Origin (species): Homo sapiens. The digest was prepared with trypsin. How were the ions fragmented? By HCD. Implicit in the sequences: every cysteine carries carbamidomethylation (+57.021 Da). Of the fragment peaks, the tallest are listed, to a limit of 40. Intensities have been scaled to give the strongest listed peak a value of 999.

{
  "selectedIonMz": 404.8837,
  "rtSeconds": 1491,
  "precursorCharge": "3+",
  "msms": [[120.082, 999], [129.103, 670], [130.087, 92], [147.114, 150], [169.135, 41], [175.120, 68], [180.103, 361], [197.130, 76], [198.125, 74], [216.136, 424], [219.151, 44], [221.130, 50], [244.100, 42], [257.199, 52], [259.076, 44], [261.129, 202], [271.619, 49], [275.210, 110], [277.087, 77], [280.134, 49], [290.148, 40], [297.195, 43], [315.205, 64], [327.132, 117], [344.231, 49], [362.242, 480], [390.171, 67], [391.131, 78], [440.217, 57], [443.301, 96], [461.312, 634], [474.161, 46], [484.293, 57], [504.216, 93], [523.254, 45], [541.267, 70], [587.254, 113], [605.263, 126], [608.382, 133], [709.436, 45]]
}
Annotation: y1 = 147.11; y2 = 275.21; y3 = 362.24; y4 = 461.31; y5 = 608.38; y6 = 709.44; b2 = 261.13; b3 = 390.17; b4 = 504.22; b5 = 605.26; y1-18 = 129.10; y1-17 = 130.09; y2-18 = 257.20; y3-18 = 344.23; y4-18 = 443.30; b2-64 = 197.13; b4-64 = 440.22; b5-64 = 541.27; b5-18 = 587.25; internal SK-18 = 198.13; internal SK = 216.14; internal M(ox)E-18 = 259.08; internal M(ox)E = 277.09; internal VSK-18 = 297.20; internal VSK = 315.21; internal M(ox)EN = 391.13; imm F = 120.08
Suggested sequence: LM(ox)ENTFVSKK
Probability: 99%
Molecular formula: C53H89N13O17S | Calculated mass: 1211.6220 Da | Share of listed intensity explained: 84% | From protein: DNA replication ATP-dependent helicase/nuclease DNA2 (DNA2, P51530) | Position in protein: 581-590 | Measured neutral mass: 1211.629 Da | Residues whose order the peaks leave open: L1-M2